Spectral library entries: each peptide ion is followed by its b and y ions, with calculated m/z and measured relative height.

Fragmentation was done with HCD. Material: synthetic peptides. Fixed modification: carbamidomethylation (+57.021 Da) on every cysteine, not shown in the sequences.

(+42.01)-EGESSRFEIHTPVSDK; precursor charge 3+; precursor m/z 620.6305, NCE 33
147.113 / 48 y1; 229.082 / 17 b2; 262.140 / 22 y2; 349.172 / 51 y3; 392.203 / 19 y7(2+);
448.240 / 8 y4; 448.745 / 10 y8(2+); 545.293 / 100 y5; 607.775 / 29 b10(2+); 646.341 / 50 y6;
658.299 / 28 b11(2+); 708.367 / 6 y12(2+); 751.884 / 27 y13(2+); 783.400 / 12 y7; 844.916 / 52 y15(2+);
857.389 / 14 b15(2+); 896.484 / 6 y8; 964.401 / 62 b8; 1077.485 / 59 b9; 1214.544 / 7 b10;
1315.591 / 6 b11

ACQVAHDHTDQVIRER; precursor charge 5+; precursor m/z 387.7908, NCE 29
175.119 / 40 y1; 232.075 / 14 b2; 287.177 / 7 y4(2+); 304.162 / 7 y2; 336.711 / 15 y5(2+);
339.521 / 4 y8(3+); 360.134 / 10 b3; 385.207 / 19 y9(3+); 400.741 / 100 y6(2+); 423.550 / 18 y10(3+);
458.254 / 53 y7(2+); 459.202 / 8 b4; 469.236 / 97 y11(3+); 492.915 / 64 y12(3+); 508.778 / 81 y8(2+);
525.938 / 40 y13(3+); 568.624 / 4 y14(3+); 577.307 / 99 y9(2+); 634.821 / 88 y10(2+); 703.350 / 17 y11(2+);
738.869 / 12 y12(2+); 800.474 / 6 y6

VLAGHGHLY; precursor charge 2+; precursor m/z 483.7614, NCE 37
182.081 / 100 y1; 213.160 / 94 b2; 284.197 / 6 b3; 295.165 / 25 y2; 313.656 / 17 y5(2+);
336.682 / 9 b7(2+); 342.167 / 23 y6(2+); 377.685 / 30 y7(2+); 434.227 / 11 y8(2+); 478.277 / 7 b5;
489.246 / 54 y4; 535.299 / 17 b6; 626.305 / 23 y5; 672.358 / 34 b7; 683.326 / 44 y6;
754.363 / 93 y7; 867.447 / 24 y8

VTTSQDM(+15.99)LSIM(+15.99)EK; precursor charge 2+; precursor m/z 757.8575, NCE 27
147.113 / 15 y1; 201.123 / 51 b2; 276.155 / 26 y2; 302.171 / 5 b3; 389.203 / 8 b4;
423.191 / 86 y3; 517.262 / 10 b5; 536.275 / 35 y4; 563.760 / 25 y9(2+); 607.276 / 48 y10(2+);
623.307 / 95 y5; 632.289 / 10 b6; 657.799 / 100 y11(2+); 708.323 / 41 y12(2+); 736.391 / 36 y6;
779.324 / 8 b7; 883.426 / 34 y7; 892.408 / 10 b8; 979.440 / 4 b9; 998.453 / 82 y8;
1092.524 / 3 b10; 1126.512 / 38 y9; 1213.544 / 59 y10; 1239.560 / 2 b11; 1314.592 / 44 y11;
1368.602 / 1 b12; 1415.639 / 6 y12

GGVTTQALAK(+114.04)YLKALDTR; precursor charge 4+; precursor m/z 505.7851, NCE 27
115.050 / 13 b2; 214.119 / 15 b3; 276.167 / 69 y2; 315.166 / 11 b4; 352.208 / 7 y6(2+);
391.194 / 9 y3; 408.751 / 3 y7(2+); 416.214 / 3 b5; 431.582 / 10 y10(3+); 469.277 / 8 y11(3+);
490.282 / 12 y8(2+); 504.278 / 7 y4; 506.288 / 7 b14(3+); 535.642 / 7 y13(3+); 544.273 / 3 b6;
569.325 / 27 y14(3+); 575.315 / 15 y5; 582.325 / 16 b16(3+); 603.007 / 45 y15(3+); 611.351 / 24 y9(2+);
615.310 / 7 b7; 636.030 / 4 y16(3+); 646.870 / 85 y10(2+); 703.410 / 63 y6; 738.930 / 100 y12(2+);
802.960 / 52 y13(2+); 816.494 / 4 y7; 853.483 / 19 y14(2+); 904.007 / 3 y15(2+); 979.557 / 5 y8

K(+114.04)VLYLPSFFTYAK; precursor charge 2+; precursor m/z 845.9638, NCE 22
147.113 / 2 y1; 218.150 / 3 y2; 342.214 / 63 b2; 381.213 / 3 y3; 455.298 / 64 b3;
482.261 / 4 y4; 618.361 / 38 b4; 629.329 / 3 y5; 655.861 / 1 b10(2+); 731.445 / 85 b5;
772.911 / 1 b12(2+); 776.398 / 1 y6; 863.430 / 2 y7; 915.530 / 2 b7; 960.483 / 100 y8;
1062.598 / 2 b8; 1073.567 / 47 y9; 1209.667 / 2 b9; 1236.630 / 65 y10; 1310.714 / 2 b10;
1349.714 / 86 y11; 1448.782 / 3 y12; 1473.778 / 2 b11; 1544.815 / 1 b12

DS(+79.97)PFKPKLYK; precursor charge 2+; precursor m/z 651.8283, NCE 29
147.113 / 45 y1; 283.033 / 7 b2; 310.176 / 63 y2; 423.260 / 17 y3; 462.289 / 4 y7(2+);
510.816 / 100 y8(2+); 527.154 / 7 b4; 551.355 / 3 y4; 578.776 / 4 b9(2+); 648.408 / 100 y5;
655.249 / 6 b5; 776.503 / 26 y6; 880.396 / 3 b7; 923.571 / 18 y7; 993.481 / 5 b8;
1020.624 / 10 y8; 1156.544 / 10 b9

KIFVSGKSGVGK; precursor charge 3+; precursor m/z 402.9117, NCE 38
147.113 / 38 y1; 204.134 / 100 y2; 242.186 / 8 b2; 303.203 / 23 y3; 316.690 / 8 y7(2+);
360.224 / 38 y4; 389.255 / 12 b3; 409.740 / 4 y9(2+); 447.256 / 92 y5; 575.355 / 15 b5;
632.377 / 31 b6; 719.405 / 100 y8; 818.473 / 27 y9; 965.541 / 8 y10

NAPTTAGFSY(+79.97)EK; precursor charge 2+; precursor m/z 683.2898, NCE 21
186.087 / 6 b2; 283.140 / 1 b3; 556.273 / 2 b6; 590.750 / 100 y10(2+); 606.217 / 2 y4;
626.268 / 4 y11(2+); 753.286 / 1 y5; 810.307 / 7 y6; 881.344 / 4 y7; 982.392 / 3 y8;
1083.439 / 2 y9; 1180.492 / 17 y10; 1219.467 / 1 b11